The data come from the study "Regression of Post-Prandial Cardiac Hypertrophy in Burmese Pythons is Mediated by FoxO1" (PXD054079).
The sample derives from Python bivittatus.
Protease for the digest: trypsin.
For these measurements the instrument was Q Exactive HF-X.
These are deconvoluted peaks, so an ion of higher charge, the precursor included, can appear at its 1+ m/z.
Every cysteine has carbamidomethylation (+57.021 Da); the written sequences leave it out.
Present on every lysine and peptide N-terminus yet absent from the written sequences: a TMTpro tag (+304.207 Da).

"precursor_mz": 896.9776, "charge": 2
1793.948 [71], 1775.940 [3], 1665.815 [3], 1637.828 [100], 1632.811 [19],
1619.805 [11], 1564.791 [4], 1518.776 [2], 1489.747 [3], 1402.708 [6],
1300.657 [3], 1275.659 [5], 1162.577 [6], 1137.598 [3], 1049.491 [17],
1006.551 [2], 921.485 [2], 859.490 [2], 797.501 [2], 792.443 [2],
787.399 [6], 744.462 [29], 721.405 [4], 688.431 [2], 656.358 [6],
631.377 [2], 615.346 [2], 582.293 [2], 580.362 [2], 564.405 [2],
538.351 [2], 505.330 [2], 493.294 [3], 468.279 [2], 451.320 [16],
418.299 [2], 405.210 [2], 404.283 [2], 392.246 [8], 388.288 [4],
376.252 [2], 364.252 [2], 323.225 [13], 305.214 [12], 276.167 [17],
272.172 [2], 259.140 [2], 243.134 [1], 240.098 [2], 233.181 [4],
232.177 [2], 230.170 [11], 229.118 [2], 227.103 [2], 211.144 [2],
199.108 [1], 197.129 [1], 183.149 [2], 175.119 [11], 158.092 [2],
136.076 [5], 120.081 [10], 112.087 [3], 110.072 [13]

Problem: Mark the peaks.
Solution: [(175.12, "y1"), (276.17, "y2"), (405.21, "y3"), (631.38, "y5"), (744.46, "y6"), (859.49, "y7"), (1006.55, "y8"), (1137.60, "y9"), (1300.66, "y10"), (392.25, "b1"), (493.29, "b2"), (656.36, "b3"), (787.40, "b4"), (1049.49, "b6"), (1162.58, "b7"), (1275.66, "b8"), (158.09, "y1-17"), (259.14, "y2-17"), (364.25, "a1"), (112.09, "immonium R-17"), (120.08, "immonium F"), (136.08, "immonium Y"), (305.21, "intact tag")]

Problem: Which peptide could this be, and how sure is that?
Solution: STYMFDLLLETR, 99%

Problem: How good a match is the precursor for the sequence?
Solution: Since the calculated m/z is 896.9774, the error works out to +0.3 ppm.

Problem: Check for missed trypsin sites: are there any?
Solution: None present.

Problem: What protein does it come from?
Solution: Ubiquitin carboxyl-terminal hydrolase 47 (USP47, A0A9F2WHV4), residues 689 to 700.

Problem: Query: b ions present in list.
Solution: b1, b2, b3, b4, b6, b7 and b8.